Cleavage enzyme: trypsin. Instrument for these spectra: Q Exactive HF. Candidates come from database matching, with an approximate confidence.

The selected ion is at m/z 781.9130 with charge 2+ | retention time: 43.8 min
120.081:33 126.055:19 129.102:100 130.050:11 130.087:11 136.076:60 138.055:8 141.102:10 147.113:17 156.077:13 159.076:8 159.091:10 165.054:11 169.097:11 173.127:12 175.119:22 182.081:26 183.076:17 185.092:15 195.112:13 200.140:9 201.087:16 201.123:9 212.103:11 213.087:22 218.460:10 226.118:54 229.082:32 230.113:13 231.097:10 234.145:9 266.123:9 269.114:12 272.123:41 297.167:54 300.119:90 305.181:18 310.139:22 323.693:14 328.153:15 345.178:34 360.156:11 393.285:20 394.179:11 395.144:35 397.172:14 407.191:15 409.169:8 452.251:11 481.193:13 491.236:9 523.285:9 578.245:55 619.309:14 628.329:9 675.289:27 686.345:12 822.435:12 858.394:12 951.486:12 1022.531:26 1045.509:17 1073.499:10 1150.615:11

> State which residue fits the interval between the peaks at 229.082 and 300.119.
Subtraction gives 71.037, which matches the residue mass of alanine (A) (71.037).

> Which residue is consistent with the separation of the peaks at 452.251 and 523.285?
That is a gap of 71.034, so it matches alanine (A) (residue mass 71.037).

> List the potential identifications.
1. [+42.0106]-ADALKAEGNKAFSAK (prob. 0.99)

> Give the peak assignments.
ion	m/z
y(1)	147.11
y(3)	305.18
y(4)	452.25
y(5)	523.29
y(8)	822.44
y(9)	951.49
y(10)	1022.53
y(11)	1150.62
b(2)	229.08
b(3)	300.12
y(1)-H2O	129.10
y(1)-NH3	130.09
y(2)-H2O	200.14
y(2)-NH3	201.12
a(2)	201.09
a(3)	272.12
Imm-F	120.08

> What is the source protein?
STI1 domain-containing protein (An12g00790, A0AAJ6VRW5, Aspergillus niger), residues 2 to 16; number of other genes with the same peptide: 8.

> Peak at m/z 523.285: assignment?
Assignment for m/z 523.285: y(5), i.e. the last 5 residues (AFSAK), charge 1+.

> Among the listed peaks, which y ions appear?
y1, y3, y4, y5, y8, y9, y10 and y11.

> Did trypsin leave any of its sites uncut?
2, after K5 and K10.